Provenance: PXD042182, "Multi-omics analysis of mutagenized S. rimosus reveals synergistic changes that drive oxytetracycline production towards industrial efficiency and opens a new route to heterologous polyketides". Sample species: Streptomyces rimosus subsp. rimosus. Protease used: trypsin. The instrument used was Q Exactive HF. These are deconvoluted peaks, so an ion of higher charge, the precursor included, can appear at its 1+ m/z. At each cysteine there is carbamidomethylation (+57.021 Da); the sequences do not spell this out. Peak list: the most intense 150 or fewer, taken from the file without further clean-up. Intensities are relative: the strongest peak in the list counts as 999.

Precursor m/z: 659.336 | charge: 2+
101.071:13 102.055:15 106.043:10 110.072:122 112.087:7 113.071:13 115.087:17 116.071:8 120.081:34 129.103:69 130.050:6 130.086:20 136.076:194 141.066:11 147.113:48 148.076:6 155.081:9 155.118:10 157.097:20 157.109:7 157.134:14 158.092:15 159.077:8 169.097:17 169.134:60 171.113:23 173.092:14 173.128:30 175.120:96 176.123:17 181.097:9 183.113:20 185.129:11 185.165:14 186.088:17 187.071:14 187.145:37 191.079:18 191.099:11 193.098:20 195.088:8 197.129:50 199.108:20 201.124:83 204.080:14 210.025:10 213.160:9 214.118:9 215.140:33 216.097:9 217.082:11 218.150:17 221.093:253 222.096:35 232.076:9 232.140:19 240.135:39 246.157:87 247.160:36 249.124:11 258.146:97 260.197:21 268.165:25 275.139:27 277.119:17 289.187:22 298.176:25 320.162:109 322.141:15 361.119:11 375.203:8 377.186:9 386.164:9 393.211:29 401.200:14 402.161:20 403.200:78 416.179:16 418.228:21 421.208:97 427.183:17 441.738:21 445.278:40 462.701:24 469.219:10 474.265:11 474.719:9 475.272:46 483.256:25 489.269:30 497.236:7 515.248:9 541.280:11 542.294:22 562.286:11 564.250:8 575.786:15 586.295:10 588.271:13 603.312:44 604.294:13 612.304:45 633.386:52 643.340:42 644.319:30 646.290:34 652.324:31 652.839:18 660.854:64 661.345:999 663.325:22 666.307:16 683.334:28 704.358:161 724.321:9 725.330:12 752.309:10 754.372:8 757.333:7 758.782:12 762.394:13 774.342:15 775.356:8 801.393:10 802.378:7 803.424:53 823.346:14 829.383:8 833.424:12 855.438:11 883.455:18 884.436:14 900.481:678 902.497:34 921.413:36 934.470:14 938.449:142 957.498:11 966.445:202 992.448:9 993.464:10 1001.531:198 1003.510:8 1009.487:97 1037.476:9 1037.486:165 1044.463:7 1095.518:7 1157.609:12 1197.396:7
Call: ADAGTVAAVLGCGR
Match probability: 90%
Next best: -
Modifications: only the fixed ones
Molecular formula: C53H92N18O19S
Theoretical neutral mass: 1316.6507 Da
Matched intensity: 23%
Cleavages seen: 8 of 13
Peptide ends: one end was not made by the enzyme
Labelled peaks: {"112.09": "R-NH3 immonium", "157.11": "y1-H2O", "158.09": "y1-NH3", "159.08": "a2", "175.12": "y1", "176.12": "y1 iso1", "187.07": "b2", "232.14": "y2", "240.14": "internal GTV-H2O", "258.15": "internal GTV", "416.18": "b5", "497.24": "b6-H2O", "515.25": "b6", "562.29": "y5", "586.30": "b7", "644.32": "y6-NH3", "661.35": "y6", "803.42": "y8", "902.50": "y9"}